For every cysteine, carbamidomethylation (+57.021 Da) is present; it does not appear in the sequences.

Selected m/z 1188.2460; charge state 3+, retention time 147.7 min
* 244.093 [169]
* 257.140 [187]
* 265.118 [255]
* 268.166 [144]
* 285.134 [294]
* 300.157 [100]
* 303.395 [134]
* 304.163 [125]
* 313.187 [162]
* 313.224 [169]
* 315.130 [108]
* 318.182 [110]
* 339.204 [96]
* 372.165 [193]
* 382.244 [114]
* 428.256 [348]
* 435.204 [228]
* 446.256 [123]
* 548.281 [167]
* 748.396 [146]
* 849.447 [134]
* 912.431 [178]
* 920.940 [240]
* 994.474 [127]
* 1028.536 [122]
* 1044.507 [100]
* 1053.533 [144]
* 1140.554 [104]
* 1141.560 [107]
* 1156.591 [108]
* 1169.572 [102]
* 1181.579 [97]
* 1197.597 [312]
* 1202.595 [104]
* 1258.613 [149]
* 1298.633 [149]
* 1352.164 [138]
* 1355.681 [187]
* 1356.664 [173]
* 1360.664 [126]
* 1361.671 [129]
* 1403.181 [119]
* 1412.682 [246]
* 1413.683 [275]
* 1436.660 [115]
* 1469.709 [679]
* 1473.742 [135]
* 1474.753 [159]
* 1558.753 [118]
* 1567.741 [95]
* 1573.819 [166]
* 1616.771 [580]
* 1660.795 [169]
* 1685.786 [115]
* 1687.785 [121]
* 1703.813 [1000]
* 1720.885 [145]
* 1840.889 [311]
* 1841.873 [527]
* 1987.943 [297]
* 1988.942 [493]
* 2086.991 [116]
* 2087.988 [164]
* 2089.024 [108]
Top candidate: KLTDQCTGLQGFLIFHSFGGGTGSGFTSLLMER, 0.99
Mods: only the fixed ones; Elemental formula: C158H244N42O48S2; Calculated monoisotopic mass: 3561.7385 Da; Protein: Tubulin alpha chain (TUBA5, A0ABI7XHG5); Location: 190-222
Identified fragments:
244.093  internal-DQ
257.140  internal-FH-CO
285.134  internal-FH
304.163  y2+
318.182  internal-GFL
435.204  y3+
548.281  y4+
748.396  y6+
849.447  y7+
912.431  y18-NH3++
920.940  y18++
994.474  y19++
1053.533  y9+
1140.554  y10+
1141.560  y10+ 13C
1197.597  y11+
1202.595  b11+
1298.633  y12+
1355.681  y13+
1412.682  y14+
1413.683  y14+ 13C
1469.709  y15+
1616.771  y16+
1685.786  y17-H2O+
1703.813  y17+
1840.889  y18+
1987.943  y19+
1988.942  y19+ 13C

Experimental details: Sample origin: Felis catus. The sample: material: brain tissue; health: healthy. Digestion of the proteins employed trypsin. Mass spectrometer Q Exactive HF, fragmentation HCD.